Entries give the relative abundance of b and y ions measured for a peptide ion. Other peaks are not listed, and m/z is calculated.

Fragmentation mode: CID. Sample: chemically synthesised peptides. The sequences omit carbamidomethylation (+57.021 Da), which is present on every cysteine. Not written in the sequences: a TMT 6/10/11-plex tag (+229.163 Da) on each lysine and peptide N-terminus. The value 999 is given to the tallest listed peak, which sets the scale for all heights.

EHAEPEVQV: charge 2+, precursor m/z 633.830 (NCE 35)
246.145   50 [y2]; 345.213   30 [y3]; 397.206   10 [b5^2]; 454.727   100 [y8^2]; 461.727   120 [b6^2];
496.272   30 [b2]; 511.261   330 [b7^2]; 567.309   60 [b3]; 571.309   280 [y5]; 575.291   999 [b8^2];
696.351   579 [b4]; 700.351   10 [y6]; 922.447   90 [b6]; 1021.515   290 [b7]

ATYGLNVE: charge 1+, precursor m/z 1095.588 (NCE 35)
402.255   90 [b2]; 565.318   150 [b3]; 622.340   290 [b4]; 694.341   10 [y6]; 735.424   390 [b5];
795.388   20 [y7]; 849.467   879 [b6]; 948.535   999 [b7]

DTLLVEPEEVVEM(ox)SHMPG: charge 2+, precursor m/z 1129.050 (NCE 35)
345.197   40 [b1]; 446.245   10 [b2]; 559.329   50 [b3]; 672.413   70 [b4]; 675.259   10 [y6];
743.813   20 [y13^2]; 771.481   170 [b5]; 804.302   20 [y7]; 849.889   30 [y15^2]; 900.524   310 [b6];
903.370   10 [y8]; 906.431   30 [y16^2]; 956.955   60 [y17^2]; 977.487   470 [b15^2]; 997.577   60 [b7];
1002.438   40 [y9]; 1043.008   999 [b16^2]; 1091.534   100 [b17^2]; 1255.662   40 [b9]; 1354.730   80 [b10];
1357.576   110 [y12]; 1453.799   90 [b11]; 1486.619   30 [y13]; 1582.841   40 [b12]; 1585.687   30 [y14];
1729.877   30 [b13]; 1816.909   40 [b14]; 1912.903   10 [y17]

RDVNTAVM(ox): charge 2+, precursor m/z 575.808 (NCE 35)
265.122   80 [y2]; 357.708   40 [b4^2]; 408.232   40 [b5^2]; 443.751   320 [b6^2]; 493.285   999 [b7^2];
501.298   240 [b2]; 650.318   80 [y6]; 886.494   120 [b6]; 985.563   160 [b7]

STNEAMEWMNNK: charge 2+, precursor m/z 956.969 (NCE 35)
317.202   73 [b1]; 376.276   236 [y1]; 418.250   73 [b2]; 490.319   272 [y2]; 532.293   182 [b3];
604.362   454 [y3]; 661.335   581 [b4]; 732.373   581 [b5]; 735.402   527 [y4]; 798.871   54 [y11^2];
863.413   527 [b6]; 921.481   999 [y5]; 992.456   981 [b7]; 1050.524   472 [y6]; 1178.535   400 [b8];
1181.564   418 [y7]; 1252.602   563 [y8]; 1309.575   381 [b9]; 1381.644   109 [y9]; 1423.618   236 [b10];
1495.687   145 [y10]; 1537.661   164 [b11]; 1596.735   127 [y11]

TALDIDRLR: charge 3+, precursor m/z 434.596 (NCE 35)
175.119   40 [y1]; 222.656   190 [y3^2]; 280.169   10 [y4^2]; 288.203   20 [y2]; 336.711   999 [y5^2];
394.225   10 [y6^2]; 402.255   50 [b2]; 486.285   10 [y8^2]; 507.793   60 [b7^2]; 515.339   40 [b3];
564.335   40 [b8^2]; 630.366   440 [b4]; 858.477   40 [b6]

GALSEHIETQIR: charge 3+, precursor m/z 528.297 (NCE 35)
175.119   40 [y1]; 287.192   10 [b1]; 288.203   30 [y2]; 358.229   50 [b2]; 380.222   20 [y6^2];
412.727   999 [b6^2]; 416.262   50 [y3]; 448.751   350 [y7^2]; 469.269   260 [b7^2]; 471.313   230 [b3];
513.272   160 [y8^2]; 517.309   380 [y4]; 533.790   20 [b8^2]; 556.788   30 [y9^2]; 558.345   80 [b4];
584.314   80 [b9^2]; 613.330   40 [y10^2]; 646.352   879 [y5]; 648.849   160 [y11^2]; 687.387   679 [b5];
704.885   90 [b11^2]; 759.436   579 [y6]; 824.446   90 [b6]; 896.495   30 [y7]

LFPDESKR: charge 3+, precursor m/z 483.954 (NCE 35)
175.119   20 [y1]; 310.208   130 [y3^2]; 343.254   20 [b1]; 374.729   999 [y4^2]; 490.323   40 [b2];
554.303   20 [y7^2]; 587.375   10 [b3]; 638.371   70 [b7^2]; 702.402   320 [b4]; 831.445   30 [b5]

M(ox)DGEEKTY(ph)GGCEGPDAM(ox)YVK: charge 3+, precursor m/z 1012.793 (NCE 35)
376.276   200 [y1]; 377.206   50 [b1]; 428.744   280 [y5^2]; 475.344   100 [y2]; 492.233   280 [b2];
534.784   10 [y7^2]; 549.254   20 [b3]; 563.294   20 [y8^2]; 582.802   40 [b6^2]; 627.815   20 [y9^2];
633.326   30 [b7^2]; 638.407   150 [y3]; 678.297   70 [b4]; 754.841   60 [b8^2]; 764.852   10 [y12^2];
783.352   50 [b9^2]; 785.443   70 [y4]; 807.339   90 [b5]; 811.862   50 [b10^2]; 856.480   529 [y5];
886.367   30 [y13^2]; 891.878   70 [b11^2]; 936.891   30 [y14^2]; 956.399   559 [b12^2]; 971.507   160 [y6];
1033.436   40 [b14^2]; 1068.560   140 [y7]; 1090.950   999 [b15^2]; 1115.520   120 [y15^2]; 1125.581   340 [y8];
1126.468   260 [b16^2]; 1164.597   30 [b6]; 1180.041   40 [y16^2]; 1199.986   70 [b17^2]; 1244.562   20 [y17^2];
1254.624   40 [y9]; 1265.645   30 [b7]; 1273.073   899 [y18^2]; 1281.517   70 [b18^2]; 1330.587   170 [y19^2];
1414.654   30 [y10]; 1471.676   40 [y11]; 1508.674   10 [b8]; 1528.697   50 [y12]; 1771.727   20 [y13];
1872.775   20 [y14]

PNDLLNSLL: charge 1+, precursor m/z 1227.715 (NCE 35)
441.266   60 [b2]; 556.293   999 [b3]; 669.377   400 [b4]; 782.461   549 [b5]; 896.504   609 [b6];
983.536   759 [b7]; 1096.620   919 [b8]